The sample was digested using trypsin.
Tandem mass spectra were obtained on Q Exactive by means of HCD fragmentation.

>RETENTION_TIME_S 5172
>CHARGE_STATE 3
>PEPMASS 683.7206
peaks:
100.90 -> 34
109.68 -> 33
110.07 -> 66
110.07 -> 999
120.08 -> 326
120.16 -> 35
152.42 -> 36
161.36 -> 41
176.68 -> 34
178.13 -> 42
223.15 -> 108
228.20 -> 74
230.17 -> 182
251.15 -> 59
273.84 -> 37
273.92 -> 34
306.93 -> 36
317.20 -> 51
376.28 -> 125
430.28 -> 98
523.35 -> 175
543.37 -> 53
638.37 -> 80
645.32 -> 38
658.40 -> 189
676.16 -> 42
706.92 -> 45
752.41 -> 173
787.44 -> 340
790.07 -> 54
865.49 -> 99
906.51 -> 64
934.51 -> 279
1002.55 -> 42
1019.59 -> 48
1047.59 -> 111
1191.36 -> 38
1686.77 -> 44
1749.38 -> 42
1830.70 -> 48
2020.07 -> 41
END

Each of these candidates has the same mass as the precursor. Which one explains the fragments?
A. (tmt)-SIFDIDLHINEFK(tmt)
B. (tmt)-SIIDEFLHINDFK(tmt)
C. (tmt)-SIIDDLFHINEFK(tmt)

(tmt)-SIIDEFLHINDFK(tmt), labeled B. Matched b and y ion counts: 4 for A, 13 for B and 6 for C.

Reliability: near certain, 99%
Identified fragments:
y1: 376.28
y2: 523.35
y3: 638.37
y4: 752.41
y5: 865.49
y6: 1002.55
b1: 317.20
b2: 430.28
b3: 543.37
b4: 658.40
b5: 787.44
b6: 934.51
b7: 1047.59
a6: 906.51
a7: 1019.59
int. LH-CO: 223.15
int. LH: 251.15
Imm-H: 110.07
Imm-F: 120.08
intact tag: 230.17